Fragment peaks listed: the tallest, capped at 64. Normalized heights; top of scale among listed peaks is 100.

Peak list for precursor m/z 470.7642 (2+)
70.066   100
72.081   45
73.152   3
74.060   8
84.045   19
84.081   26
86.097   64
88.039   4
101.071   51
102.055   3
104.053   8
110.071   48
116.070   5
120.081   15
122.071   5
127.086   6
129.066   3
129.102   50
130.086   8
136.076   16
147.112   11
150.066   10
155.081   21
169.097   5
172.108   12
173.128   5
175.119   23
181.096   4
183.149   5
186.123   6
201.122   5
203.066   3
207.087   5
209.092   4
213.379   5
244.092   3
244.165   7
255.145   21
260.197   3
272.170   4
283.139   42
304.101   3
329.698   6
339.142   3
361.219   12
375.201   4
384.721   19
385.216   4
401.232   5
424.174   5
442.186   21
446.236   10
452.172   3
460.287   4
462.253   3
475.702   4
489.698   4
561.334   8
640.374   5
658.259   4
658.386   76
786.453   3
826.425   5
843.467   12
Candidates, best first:
1. PGQPTVSVR, confident, 99%
Mods: none
Calculated monoisotopic mass: 939.5138 Da
Matched intensity: 55%
Termini: one end was not made by the enzyme
What each peak is: 70.066 immonium P; 658.386 y6; 101.071 immonium Q; 72.081 immonium V; 283.139 b3; 175.119 y1; 155.081 b2; 255.145 a3; 384.721 y7-H2O^2; 84.045 immonium Q-NH3; 843.467 y8; 361.219 y3; 74.060 immonium T; 561.334 y5; 127.086 a2; 329.698 y6^2; 201.122 int(TV); 173.128 int(TV-CO); 640.374 y6-H2O; 385.216 y7-NH3^2; 460.287 y4; 462.253 prec-NH3^2; 786.453 y7

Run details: The biological source of the sample is Maribacter sp. MAR_2009_72. Conditions of this sample: strain: MAR_2009_72 (DSM 29384); material: cells; medium: HaHa_100V with 0.3 g/L casamino acids; treatment: galactose; dose: 2 g/L; time: harvest at OD600 0.25. Cleaved with trypsin. MS instrument: Q Exactive HF | fragmentation: HCD.